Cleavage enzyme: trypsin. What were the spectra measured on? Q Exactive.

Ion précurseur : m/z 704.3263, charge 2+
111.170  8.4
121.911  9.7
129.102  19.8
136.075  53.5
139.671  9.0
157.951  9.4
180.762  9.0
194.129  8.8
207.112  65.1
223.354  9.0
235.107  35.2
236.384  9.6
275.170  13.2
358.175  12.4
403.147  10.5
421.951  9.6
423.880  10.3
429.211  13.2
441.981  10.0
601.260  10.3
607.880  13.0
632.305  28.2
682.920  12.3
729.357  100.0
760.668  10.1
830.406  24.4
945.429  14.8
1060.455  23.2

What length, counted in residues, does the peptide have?
12 residues.

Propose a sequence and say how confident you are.
AYIDDTPPEQMK
P(correct): 99%

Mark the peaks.
129.102 is y1-H2O; 136.075 is imm(Y); 207.112 is a2; 235.107 is b2; 632.305 is y5; 729.357 is y6; 830.406 is y7; 945.429 is y8; 1060.455 is y9